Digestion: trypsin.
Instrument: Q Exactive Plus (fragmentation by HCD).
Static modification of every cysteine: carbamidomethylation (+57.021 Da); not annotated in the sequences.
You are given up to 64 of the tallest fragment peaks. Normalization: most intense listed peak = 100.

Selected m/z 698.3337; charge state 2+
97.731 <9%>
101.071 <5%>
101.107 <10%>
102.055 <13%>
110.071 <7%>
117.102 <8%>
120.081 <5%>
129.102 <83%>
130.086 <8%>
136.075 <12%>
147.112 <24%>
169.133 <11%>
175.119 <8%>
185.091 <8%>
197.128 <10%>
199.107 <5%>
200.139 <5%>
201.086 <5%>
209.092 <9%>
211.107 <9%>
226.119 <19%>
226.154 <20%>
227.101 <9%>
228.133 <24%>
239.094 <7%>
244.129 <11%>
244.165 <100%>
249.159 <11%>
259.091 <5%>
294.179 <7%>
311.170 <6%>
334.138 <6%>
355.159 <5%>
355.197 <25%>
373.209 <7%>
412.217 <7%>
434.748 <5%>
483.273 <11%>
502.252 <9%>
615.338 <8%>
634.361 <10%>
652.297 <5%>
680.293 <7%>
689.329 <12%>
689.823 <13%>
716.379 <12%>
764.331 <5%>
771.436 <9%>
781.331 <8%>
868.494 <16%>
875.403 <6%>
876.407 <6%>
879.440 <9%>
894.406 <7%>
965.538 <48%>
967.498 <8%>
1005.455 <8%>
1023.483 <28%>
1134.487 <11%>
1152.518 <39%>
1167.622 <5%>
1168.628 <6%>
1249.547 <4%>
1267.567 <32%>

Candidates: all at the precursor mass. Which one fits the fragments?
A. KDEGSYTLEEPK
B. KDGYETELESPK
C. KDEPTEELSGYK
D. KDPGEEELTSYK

A: KDEGSYTLEEPK.

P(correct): 99%
Fragment annotation:
ion	m/z
a1+	101.107
E immonium	102.055
y1-H2O+	129.102
y1-NH3+	130.086
Y immonium	136.075
y1+	147.112
b2-H2O+	226.119
y2-H2O+	226.154
b2-NH3+	227.101
b2+	244.129
y2+	244.165
int(EE)	259.091
b3-H2O+	355.159
y3-H2O+	355.197
y3+	373.209
y4+	502.252
y5+	615.338
a6+	652.297
b6+	680.293
prec-H2O++	689.329
prec-NH3++	689.823
y6+	716.379
b7+	781.331
b8-H2O+	876.407
y7+	879.440
b8+	894.406
b9-H2O+	1005.455
b9+	1023.483
b10-H2O+	1134.487
b10+	1152.518
b11+	1249.547
y11+	1267.567